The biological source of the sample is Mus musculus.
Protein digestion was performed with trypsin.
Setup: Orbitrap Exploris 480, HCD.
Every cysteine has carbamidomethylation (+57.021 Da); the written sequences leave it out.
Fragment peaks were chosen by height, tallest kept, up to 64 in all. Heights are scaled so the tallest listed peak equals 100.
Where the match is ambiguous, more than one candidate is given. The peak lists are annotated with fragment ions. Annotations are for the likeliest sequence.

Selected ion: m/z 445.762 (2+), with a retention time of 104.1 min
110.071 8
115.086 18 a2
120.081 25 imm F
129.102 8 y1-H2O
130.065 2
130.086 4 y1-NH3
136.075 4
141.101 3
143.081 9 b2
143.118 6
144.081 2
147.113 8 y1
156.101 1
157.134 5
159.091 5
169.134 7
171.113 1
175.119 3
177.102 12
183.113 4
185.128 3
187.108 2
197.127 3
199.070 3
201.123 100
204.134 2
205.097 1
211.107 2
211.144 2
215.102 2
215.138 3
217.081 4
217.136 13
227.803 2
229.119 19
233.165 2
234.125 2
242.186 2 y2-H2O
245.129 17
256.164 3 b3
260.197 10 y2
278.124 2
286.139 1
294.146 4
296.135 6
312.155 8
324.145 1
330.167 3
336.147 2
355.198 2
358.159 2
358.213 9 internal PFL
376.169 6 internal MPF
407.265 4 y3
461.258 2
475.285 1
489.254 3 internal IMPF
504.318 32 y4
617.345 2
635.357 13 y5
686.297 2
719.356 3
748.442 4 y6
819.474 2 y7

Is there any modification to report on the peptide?
No.

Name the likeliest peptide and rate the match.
{"AAIMPFLK": "almost certain"}